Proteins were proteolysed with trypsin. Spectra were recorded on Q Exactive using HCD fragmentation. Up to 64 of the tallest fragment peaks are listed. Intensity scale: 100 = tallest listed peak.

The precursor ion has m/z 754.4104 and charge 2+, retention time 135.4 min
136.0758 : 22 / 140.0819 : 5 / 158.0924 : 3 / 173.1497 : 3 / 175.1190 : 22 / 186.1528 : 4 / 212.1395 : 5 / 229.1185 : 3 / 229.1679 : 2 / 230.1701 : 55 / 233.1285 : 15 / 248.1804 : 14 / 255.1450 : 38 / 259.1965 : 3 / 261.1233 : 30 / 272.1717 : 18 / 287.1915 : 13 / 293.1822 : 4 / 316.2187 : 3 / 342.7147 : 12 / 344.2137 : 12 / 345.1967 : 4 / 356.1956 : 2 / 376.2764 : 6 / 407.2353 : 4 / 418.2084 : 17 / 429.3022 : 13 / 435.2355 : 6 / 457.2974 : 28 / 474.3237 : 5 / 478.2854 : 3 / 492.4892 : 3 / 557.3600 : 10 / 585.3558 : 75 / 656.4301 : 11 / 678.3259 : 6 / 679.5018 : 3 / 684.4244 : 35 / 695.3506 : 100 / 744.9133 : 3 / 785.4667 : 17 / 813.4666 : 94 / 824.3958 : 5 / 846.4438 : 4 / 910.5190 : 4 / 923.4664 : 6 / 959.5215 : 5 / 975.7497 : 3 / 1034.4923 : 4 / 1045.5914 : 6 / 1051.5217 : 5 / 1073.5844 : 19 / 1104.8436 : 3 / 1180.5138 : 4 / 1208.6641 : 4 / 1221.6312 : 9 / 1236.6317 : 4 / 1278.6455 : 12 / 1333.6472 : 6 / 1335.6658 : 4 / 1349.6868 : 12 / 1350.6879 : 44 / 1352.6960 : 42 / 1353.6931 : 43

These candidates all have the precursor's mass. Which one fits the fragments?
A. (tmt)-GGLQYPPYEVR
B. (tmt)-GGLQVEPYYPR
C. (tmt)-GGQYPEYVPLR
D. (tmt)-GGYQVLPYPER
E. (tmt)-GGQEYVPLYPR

B, that is, (tmt)-GGLQVEPYYPR. b and y ion matches: 8 for A, 16 for B, 4 for C, 4 for D and 8 for E.

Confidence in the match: very high, 99%
Marked peaks: 136.0758: Imm-Y, 158.0924: y1-NH3, 175.1190: y1, 229.1185: int(VE), 230.1701: whole tag, 233.1285: int(PY-CO), 255.1450: y2-NH3, 259.1965: a1, 261.1233: int(PY), 272.1717: y2, 287.1915: b1, 316.2187: a2, 344.2137: b2, 418.2084: y3-NH3, 429.3022: a3, 435.2355: y3, 457.2974: b3, 557.3600: a4, 585.3558: b4, 656.4301: a5, 678.3259: y5-NH3, 684.4244: b5, 695.3506: y5, 785.4667: a6, 813.4666: b6, 824.3958: y6, 910.5190: b7, 923.4664: y7, 1034.4923: y8-NH3, 1045.5914: a8, 1051.5217: y8, 1073.5844: b8, 1221.6312: y10